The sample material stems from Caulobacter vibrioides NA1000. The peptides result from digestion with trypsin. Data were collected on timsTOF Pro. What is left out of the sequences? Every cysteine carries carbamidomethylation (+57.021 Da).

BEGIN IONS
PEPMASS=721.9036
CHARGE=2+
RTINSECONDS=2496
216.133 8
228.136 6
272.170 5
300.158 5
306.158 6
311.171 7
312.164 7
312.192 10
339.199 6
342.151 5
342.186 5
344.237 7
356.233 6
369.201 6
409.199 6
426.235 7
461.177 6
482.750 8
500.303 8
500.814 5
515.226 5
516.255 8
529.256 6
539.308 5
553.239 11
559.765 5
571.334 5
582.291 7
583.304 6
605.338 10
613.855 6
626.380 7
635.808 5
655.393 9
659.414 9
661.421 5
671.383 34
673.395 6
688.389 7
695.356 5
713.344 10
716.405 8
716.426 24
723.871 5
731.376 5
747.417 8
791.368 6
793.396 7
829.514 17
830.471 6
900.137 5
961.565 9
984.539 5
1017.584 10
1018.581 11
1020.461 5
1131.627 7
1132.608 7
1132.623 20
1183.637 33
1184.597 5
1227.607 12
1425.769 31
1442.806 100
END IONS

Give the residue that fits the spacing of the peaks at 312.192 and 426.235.
A residue mass of 114.043, that of asparagine (N), matches the observed gap of 114.043.

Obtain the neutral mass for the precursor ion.
Evaluating 2 × (m/z − 1.00728) gives 1441.793 Da.

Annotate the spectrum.
y(6) (659.414); y(7) (716.426); y(8) (829.514); y(10) (1017.584); y(11) (1131.627); y(13)++ (671.383); b(3) (312.192); b(4) (426.235); b(12) (1183.637); y(12)-H2O++ (613.855); p (1442.806); y(10) 13C (1018.581)

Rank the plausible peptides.
- TPLNGMLGLSQALK, probability 99%

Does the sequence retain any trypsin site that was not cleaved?
No, none.

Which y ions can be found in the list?
y6, y7, y8, y10, y11 and y13.